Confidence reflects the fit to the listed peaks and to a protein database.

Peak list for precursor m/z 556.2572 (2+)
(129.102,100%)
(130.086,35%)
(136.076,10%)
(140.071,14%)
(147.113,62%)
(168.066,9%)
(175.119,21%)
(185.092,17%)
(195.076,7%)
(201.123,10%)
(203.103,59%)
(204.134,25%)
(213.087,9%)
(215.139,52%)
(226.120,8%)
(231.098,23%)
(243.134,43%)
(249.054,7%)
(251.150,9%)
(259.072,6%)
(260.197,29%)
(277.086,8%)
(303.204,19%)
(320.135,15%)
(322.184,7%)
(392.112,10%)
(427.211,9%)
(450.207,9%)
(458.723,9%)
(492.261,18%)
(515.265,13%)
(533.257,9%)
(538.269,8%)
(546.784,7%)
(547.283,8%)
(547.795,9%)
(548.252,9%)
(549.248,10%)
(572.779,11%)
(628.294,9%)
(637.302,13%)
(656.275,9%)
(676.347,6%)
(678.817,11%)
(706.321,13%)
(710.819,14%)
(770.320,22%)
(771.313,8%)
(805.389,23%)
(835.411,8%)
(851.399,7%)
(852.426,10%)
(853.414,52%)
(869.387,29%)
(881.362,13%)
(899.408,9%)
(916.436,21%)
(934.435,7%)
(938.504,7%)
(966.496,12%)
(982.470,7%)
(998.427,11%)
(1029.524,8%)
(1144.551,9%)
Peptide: LEVNM(+15.99)QAM(+31.99)K
Estimated confidence: 0.85
Lower-ranked matches: none in contention
PTMs: oxidation on M5 and dioxidation on M8
Elemental formula: C44H78N12O17S2
Order not shown by the fragments: M5-M8
Assignments:
y1-H2O 129.102
y1-NH3 130.086
y1 147.113
a2 215.139
b2 243.134
y5 656.275
y6-CH4SO 706.321
y6 770.320
y7-CH4SO 805.389
y7 869.387
y8-CH4SO 934.435
y8 998.427

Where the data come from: Single run from the rat cardiomyoblast cell line H9c2, labelled GA. Proteins were cut into peptides with trypsin. Precursor fragmentation: HCD.